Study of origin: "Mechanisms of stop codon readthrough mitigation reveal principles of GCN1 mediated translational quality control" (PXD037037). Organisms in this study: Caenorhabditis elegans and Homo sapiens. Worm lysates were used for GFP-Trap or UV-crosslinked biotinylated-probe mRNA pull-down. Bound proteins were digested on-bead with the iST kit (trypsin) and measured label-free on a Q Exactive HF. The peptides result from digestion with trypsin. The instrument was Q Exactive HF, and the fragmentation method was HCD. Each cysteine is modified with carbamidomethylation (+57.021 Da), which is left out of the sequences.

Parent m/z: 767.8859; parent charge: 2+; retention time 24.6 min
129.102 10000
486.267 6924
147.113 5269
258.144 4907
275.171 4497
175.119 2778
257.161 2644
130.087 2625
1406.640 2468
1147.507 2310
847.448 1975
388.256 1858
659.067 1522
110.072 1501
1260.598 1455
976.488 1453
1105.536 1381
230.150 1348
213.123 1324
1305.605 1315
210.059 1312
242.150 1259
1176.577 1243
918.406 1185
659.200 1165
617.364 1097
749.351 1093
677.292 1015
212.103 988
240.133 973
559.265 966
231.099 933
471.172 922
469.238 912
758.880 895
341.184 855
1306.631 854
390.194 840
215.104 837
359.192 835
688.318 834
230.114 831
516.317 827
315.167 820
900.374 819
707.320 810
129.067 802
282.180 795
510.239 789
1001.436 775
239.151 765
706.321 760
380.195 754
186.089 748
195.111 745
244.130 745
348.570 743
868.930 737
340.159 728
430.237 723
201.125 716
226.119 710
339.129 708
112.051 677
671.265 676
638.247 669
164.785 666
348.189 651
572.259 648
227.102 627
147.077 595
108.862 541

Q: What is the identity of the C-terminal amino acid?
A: K = lysine.

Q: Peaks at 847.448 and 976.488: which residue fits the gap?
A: The difference is 129.040, which corresponds to glutamate (E), residue mass 129.043.

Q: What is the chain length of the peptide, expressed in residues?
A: 13 residues.

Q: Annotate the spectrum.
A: 147.113 is y1 +K; 275.171 is y2 +Q; 388.256 is y3 +I; 516.317 is y4 +Q; 617.364 is y5 +T; 847.448 is y7 +TE; 976.488 is y8 +E; 1105.536 is y9 +E; 1176.577 is y10 +A; 1305.605 is y11 +E; 1406.640 is y12 +T; 230.150 is b2 +KT; 359.192 is b3 +E; 430.237 is b4 +A; 559.265 is b5 +E; 688.318 is b6 +E; 918.406 is b8 +TE; 510.239 is b9^2 +T; 1147.507 is b10 +Q; 1260.598 is b11 +I; 129.102 is y1-18; 130.087 is y1-17; 257.161 is y2-18; 258.144 is y2-17; 213.123 is b2-17; 341.184 is b3-18; 1001.436 is b9-18; 758.880 is precursor-18^2; 212.103 is TQ-18 internal; 230.114 is TQ internal; 231.099 is TE internal; 242.150 is QI internal

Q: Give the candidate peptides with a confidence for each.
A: KTEAEETETQIQK [near certain, 99%]